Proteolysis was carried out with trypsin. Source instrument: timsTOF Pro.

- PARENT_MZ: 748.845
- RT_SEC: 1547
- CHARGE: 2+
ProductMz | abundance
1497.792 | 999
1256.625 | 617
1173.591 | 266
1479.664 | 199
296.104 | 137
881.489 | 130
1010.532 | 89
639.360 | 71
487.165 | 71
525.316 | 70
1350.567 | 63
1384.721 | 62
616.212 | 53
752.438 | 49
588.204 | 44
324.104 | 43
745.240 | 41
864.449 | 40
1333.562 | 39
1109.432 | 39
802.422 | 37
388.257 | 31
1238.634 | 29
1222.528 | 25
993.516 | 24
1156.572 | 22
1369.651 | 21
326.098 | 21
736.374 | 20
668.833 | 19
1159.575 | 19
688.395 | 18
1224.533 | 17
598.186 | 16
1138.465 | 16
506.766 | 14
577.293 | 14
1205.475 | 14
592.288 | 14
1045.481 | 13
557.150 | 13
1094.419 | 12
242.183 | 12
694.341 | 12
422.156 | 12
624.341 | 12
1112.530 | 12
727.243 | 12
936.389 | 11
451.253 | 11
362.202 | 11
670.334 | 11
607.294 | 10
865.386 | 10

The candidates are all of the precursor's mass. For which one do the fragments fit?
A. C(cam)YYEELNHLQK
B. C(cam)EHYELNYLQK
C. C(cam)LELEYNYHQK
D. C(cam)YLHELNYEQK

Option A, C(cam)YYEELNHLQK. Matched b and y fragment ions: 15 for A, 5 for B, 3 for C and 5 for D.

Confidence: near certain
Fragment matches: a(2) at 296.104, b(2) at 324.104, y(3) at 388.257, int(YEE) at 422.156, b(3) at 487.165, y(4) at 525.316, b(4) at 616.212, y(5) at 639.360, y(10)++ at 668.833, b(5)-H2O at 727.243, b(5) at 745.240, y(6) at 752.438, y(7)-NH3 at 864.449, y(7) at 881.489, y(8)-NH3 at 993.516, y(8) at 1010.532, b(8) at 1109.432, y(9)-NH3 at 1156.572, y(9) at 1173.591, b(9)-NH3 at 1205.475, b(9) at 1222.528, b(10)-NH3 at 1333.562, b(10) at 1350.567
Looks chimeric with: IKPEEVDHYIVR (2+, m/z 749.41): y(6) at 802.422, y(9) at 1159.575, y(10) at 1256.625, y(11) at 1384.721